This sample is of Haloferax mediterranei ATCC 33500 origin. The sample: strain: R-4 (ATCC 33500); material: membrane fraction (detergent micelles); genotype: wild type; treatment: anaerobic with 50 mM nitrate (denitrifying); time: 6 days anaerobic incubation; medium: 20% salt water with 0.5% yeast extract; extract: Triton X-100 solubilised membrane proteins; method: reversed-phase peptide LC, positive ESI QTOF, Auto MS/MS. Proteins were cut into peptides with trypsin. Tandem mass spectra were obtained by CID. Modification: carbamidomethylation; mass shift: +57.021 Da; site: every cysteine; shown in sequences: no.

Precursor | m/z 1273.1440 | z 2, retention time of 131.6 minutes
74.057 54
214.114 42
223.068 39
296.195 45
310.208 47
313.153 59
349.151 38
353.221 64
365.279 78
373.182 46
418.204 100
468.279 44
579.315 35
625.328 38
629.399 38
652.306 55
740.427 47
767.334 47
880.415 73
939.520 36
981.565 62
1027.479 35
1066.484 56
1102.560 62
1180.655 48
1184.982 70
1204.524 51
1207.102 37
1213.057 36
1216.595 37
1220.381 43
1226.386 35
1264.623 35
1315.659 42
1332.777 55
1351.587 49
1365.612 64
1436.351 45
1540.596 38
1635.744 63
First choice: IGIASQAVGLAQAALDDAIDYANER
Certainty: 0.90
Mods: none
Precursor mass error: -3.4 ppm
Protein match: Acyl-CoA dehydrogenase (caiA, I3R844)
Observed mass: 2544.273 Da
Fragment annotation: y3 (418.204), y7 (880.415), y12 (1365.612), y15 (1635.744), b11 (981.565), y9 (1066.484), y5 (652.306), b13 (1180.655), y6 (767.334), b8 (740.427), int YAN (349.151), y24++ (1216.595), parent-NH3++ (1264.623)